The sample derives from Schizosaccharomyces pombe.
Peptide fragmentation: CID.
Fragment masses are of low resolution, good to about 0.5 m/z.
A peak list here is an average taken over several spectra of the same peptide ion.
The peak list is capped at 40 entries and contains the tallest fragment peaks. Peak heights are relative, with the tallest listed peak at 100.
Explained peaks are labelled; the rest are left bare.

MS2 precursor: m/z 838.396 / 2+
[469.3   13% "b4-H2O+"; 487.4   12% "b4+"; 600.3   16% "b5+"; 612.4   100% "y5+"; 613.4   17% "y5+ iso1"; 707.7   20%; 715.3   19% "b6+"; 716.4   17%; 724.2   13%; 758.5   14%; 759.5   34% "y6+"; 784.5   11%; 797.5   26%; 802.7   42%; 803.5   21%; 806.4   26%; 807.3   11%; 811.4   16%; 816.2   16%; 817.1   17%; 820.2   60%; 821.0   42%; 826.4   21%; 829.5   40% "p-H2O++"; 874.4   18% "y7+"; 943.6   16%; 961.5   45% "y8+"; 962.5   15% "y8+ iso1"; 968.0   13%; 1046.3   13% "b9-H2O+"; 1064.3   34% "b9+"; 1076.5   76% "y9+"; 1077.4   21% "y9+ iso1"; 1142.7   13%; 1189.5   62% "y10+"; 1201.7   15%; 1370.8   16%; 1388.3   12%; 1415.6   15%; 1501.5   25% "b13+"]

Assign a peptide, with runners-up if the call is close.
EDLELDSDM[Oxidation]PNLLR (very high)

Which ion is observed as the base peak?
What appears at m/z 612.4 is y5+, namely the last 5 residues (PNLLR), charge 1+.